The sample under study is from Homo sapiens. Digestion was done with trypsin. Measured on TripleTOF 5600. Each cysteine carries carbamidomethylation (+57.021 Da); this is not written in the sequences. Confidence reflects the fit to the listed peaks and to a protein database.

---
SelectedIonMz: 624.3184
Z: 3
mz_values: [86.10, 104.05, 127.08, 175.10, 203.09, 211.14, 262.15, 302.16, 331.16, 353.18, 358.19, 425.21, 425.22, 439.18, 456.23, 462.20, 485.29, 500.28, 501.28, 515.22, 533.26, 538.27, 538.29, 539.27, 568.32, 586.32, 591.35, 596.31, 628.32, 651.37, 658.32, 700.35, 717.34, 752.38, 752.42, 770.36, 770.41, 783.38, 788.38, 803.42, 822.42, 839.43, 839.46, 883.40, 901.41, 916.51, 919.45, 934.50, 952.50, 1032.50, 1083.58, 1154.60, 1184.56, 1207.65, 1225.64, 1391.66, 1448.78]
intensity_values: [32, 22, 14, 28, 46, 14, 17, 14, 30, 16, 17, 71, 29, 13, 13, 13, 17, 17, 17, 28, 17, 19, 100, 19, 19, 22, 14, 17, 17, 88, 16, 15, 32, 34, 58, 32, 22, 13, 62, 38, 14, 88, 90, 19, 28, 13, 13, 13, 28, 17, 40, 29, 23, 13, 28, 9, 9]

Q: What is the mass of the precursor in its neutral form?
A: With 1.00728 as the proton mass, (m/z − 1.00728) × 3 = 1869.933 Da.

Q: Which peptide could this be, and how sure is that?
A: AMTTGAIAAMLSTILYSR
Estimated confidence: very strong, 99%
Alternative assignments: -

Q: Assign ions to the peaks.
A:
y2 +SR	262.15
y3 +Y	425.22
y4 +L	538.29
y5 +I	651.37
y6 +T	752.42
y7 +S	839.46
y9 +ML	1083.58
y10 +A	1154.60
y11 +A	1225.64
b2 +AM	203.09
b5 +TTG	462.20
b9	788.38
b10 +M	919.45
b11 +L	1032.50
y7-NH3	822.42
y11-H2O	1207.65
y14-H2O	1448.78
b6-H2O	515.22
b7-H2O	628.32
b10-H2O	901.41
TTGA internal	331.16
imm L/I	86.10
imm M	104.05

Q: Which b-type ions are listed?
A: b2, b5, b9, b10 and b11.